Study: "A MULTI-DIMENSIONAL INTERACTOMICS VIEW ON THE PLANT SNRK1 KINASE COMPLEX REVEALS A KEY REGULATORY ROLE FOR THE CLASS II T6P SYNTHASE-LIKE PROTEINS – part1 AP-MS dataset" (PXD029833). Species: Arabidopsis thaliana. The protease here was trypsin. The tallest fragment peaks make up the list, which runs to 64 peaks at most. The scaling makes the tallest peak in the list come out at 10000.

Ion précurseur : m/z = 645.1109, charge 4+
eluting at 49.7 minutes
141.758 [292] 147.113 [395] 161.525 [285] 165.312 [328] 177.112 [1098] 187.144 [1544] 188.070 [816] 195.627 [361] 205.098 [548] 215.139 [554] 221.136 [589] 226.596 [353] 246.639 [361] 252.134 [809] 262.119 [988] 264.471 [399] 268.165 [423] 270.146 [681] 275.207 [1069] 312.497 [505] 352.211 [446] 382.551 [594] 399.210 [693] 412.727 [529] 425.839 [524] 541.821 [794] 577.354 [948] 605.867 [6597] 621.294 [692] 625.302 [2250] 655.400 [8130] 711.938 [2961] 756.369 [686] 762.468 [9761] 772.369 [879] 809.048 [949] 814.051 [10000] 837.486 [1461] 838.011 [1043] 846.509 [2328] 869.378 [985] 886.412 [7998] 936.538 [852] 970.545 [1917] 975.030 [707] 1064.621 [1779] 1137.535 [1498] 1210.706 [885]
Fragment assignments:
147.113	y1 +K
275.207	y2 +K
577.354	y10^2
605.867	y11^2 +G
655.400	y12^2 +V
711.938	y13^2 +I
762.468	y14^2 +T
846.509	y16^2 +PA
399.210	b4
625.302	b6 +PE
772.369	b7 +F
886.412	b8 +N
869.378	b8-NH3
1137.535	b11-H2O
187.144	TI-CO internal
215.139	TI internal
252.134	PAT-H2O internal
262.119	FN internal
268.165	PIG internal
270.146	PAT internal
Ranking:
1. MPIGPEFNPATIVGALNRPEVVKK (0.90)
Calculated mass: 2576.4149 Da; Mass error: -0.1 ppm; Observed mass: 2576.414 Da; Order not shown by the fragments: M1-G4, P5-E6, P9-A10, A15-V22